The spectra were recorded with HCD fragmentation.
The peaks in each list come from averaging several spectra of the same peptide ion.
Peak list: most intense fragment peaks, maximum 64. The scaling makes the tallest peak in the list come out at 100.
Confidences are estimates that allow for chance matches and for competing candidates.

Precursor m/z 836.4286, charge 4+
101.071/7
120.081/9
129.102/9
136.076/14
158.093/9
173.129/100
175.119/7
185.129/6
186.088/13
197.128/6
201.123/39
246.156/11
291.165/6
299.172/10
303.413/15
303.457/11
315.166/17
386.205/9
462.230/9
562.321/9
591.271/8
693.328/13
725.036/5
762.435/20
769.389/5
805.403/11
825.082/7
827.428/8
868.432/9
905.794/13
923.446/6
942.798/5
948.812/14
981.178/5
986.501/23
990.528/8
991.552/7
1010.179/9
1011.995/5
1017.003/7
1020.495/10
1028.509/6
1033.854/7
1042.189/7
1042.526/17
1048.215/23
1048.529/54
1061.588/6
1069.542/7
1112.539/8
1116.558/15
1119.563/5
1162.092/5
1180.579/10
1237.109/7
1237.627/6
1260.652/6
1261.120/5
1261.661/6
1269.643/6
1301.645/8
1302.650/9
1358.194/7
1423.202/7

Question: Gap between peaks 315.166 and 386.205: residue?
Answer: For a gap of 71.039, the match is alanine (A), with residue mass 71.037.

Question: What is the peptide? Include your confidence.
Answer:
1. TVNALEIELQAQHNLRYSLENTLTESEAR, 99%

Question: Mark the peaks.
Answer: imm(Q) at 101.07 | imm(Y) at 136.08 | y1-17 at 158.09 | a2 at 173.13 | y1 at 175.12 | internal-AL at 185.13 | internal-NA at 186.09 | b2 at 201.12 | y2 at 246.16 | internal-NAL at 299.17 | b3 at 315.17 | b4 at 386.21 | y4 at 462.23 | y5 at 591.27 | y7 at 805.40 | y21^3 at 825.08 | y23^3 at 905.79 | y24^3 at 948.81 | y25^3 at 986.50 | y26^3 at 1010.18 | y17^2 at 1017.00 | y9 at 1020.50 | y19^2 at 1116.56 | b20^2 at 1162.09 | y20^2 at 1180.58 | y21^2 at 1237.11 | y21^2 isotope at 1237.63 | b22-18^2 at 1260.65 | b22-17^2 at 1261.12 | b22^2 at 1269.64 | y22^2 at 1301.65 | y23^2 at 1358.19

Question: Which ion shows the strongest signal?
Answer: Identity of m/z 173.129: a2 - the first 2 residues (TV), charge 1+, minus CO.

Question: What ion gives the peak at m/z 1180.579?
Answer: The signal at m/z 1180.579 corresponds to y20^2, namely the last 20 residues (QAQHNLRYSLENTLTESEAR), charge 2+.

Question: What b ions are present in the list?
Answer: b2, b3, b4, b20 and b22.